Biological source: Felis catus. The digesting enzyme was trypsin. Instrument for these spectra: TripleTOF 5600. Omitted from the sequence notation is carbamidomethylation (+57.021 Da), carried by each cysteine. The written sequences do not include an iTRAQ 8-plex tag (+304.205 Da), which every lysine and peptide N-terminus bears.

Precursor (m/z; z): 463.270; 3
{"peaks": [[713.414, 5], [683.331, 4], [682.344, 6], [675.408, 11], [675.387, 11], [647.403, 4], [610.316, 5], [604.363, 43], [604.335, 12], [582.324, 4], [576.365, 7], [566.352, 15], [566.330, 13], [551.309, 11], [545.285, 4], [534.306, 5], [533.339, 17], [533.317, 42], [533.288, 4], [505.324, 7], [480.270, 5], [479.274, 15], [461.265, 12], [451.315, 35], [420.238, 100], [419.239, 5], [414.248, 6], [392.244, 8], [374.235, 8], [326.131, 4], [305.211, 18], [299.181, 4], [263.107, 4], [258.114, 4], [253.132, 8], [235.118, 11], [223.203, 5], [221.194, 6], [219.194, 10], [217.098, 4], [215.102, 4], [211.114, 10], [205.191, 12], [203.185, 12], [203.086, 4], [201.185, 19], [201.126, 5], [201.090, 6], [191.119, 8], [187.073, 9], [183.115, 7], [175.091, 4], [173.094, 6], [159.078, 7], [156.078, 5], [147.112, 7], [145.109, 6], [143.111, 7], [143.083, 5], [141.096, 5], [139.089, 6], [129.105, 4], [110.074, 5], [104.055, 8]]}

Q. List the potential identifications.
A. DLAAFDK - very strong

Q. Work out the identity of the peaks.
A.
b(1)+ 420.238
b(3)+ 604.363
b(2)+ 533.317
y(1)+ 451.315
cleaved tag 305.211
y(2)+ 566.352
b(4)+ 675.408
a(1)+ 392.244
a(2)+ 505.324
a(3)+ 576.365
y(5)-H2O++ 419.239
y(3)+ 713.414
AA internal 143.083
a(4)+ 647.403